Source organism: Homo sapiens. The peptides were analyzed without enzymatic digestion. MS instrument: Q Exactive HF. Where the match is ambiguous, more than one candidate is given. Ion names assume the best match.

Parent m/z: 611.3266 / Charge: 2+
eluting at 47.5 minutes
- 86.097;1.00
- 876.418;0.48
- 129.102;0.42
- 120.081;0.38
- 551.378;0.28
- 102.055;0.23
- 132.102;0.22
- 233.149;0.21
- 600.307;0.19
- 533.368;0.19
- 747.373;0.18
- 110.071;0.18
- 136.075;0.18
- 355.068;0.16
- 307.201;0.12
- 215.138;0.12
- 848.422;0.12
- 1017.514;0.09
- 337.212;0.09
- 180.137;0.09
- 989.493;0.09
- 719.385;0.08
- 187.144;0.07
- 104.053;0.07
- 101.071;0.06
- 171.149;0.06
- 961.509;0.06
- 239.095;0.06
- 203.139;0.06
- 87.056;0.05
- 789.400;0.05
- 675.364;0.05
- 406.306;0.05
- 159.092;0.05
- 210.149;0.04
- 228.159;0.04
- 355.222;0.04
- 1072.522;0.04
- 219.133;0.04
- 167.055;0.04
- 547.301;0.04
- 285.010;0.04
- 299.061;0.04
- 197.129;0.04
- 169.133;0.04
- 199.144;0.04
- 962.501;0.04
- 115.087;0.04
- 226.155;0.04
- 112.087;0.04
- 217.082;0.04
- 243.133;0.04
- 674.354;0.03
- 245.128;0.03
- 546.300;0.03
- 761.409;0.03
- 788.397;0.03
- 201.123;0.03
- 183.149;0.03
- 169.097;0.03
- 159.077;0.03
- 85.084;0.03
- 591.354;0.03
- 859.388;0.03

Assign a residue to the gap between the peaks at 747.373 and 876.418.
Peak-to-peak difference 129.045; matches glutamate (E), residue mass 129.043.

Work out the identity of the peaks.
y1 +L at 132.102, y2 +T at 233.149, b5 at 600.307, b6 +F at 747.373, b7 +E at 876.418, b8 +L at 989.493, y2-H2O at 215.138, b7-NH3 at 859.388, a6 at 719.385, a7 at 848.422, a8 at 961.509, int LS at 201.123, int EL at 243.133, immonium L/I at 86.097, immonium N at 87.056, immonium E at 102.055, immonium R-NH3 at 112.087, immonium F at 120.081

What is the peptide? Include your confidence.
RELSNFELTL
Match probability: 0.99
Other possibilities: nothing close

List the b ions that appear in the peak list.
b5, b6, b7 and b8.

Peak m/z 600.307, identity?
That peak, m/z 600.307, is b5: the first 5 residues (RELSN), charge 1+.

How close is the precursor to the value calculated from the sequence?
-1.2 ppm, based on a calculated m/z of 611.3273.

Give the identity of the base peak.
Peak m/z 86.097 -> immonium L/I: the immonium ion of leucine or isoleucine.